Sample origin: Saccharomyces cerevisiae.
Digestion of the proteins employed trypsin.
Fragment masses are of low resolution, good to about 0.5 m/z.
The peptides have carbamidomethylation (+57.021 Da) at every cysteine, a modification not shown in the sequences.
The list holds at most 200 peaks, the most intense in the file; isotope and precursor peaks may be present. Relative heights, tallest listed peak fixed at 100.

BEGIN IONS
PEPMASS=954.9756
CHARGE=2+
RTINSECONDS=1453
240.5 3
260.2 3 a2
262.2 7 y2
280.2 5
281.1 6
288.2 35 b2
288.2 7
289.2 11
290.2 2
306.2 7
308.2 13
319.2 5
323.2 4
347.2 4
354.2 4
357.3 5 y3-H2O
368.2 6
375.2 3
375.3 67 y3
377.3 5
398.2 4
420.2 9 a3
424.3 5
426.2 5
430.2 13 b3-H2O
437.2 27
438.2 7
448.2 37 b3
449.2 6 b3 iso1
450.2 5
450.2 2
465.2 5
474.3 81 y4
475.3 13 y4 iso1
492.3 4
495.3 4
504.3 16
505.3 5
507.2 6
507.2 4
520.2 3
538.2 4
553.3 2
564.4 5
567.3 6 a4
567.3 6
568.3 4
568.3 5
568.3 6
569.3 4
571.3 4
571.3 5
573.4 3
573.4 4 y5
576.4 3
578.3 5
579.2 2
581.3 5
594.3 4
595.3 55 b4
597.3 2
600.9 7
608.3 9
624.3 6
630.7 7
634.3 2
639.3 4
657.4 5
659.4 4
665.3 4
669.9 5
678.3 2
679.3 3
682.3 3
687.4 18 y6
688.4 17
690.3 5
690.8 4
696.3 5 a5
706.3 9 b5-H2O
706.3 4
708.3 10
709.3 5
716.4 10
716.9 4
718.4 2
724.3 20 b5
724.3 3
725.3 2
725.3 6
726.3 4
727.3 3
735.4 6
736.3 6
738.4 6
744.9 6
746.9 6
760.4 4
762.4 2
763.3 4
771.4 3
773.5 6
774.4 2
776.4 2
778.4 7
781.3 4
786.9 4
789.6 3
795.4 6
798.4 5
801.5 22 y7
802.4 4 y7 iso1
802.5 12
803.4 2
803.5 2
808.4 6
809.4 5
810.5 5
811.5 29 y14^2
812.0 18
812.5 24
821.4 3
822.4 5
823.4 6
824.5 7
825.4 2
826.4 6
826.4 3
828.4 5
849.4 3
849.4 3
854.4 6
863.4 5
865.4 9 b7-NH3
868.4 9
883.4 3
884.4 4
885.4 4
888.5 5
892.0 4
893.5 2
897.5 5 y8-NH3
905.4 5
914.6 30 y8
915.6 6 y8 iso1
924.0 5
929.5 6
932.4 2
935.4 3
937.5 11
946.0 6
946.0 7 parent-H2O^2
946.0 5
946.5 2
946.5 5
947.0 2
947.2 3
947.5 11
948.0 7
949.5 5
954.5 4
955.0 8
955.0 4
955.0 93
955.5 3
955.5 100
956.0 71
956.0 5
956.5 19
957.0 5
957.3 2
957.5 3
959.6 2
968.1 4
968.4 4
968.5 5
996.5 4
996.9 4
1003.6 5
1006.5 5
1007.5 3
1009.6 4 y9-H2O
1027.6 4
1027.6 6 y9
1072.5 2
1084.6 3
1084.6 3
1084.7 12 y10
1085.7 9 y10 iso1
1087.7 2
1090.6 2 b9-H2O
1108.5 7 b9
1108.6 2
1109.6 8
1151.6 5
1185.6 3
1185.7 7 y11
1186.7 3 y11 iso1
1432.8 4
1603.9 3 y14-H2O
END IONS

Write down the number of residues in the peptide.
The peptide has 16 residues.

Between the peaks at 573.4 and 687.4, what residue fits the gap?
The peaks are 114.0 apart, matching asparagine (N) with residue mass 114.0.

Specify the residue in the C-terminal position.
That is lysine (K).

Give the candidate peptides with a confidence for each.
TWCFETGLLNNVVLDK, near certain, 99%

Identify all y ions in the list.
y2, y3, y4, y5, y6, y7, y8, y9, y10, y11 and y14.

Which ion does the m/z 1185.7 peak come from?
m/z 1185.7: y11, the last 11 residues (TGLLNNVVLDK), charge 1+.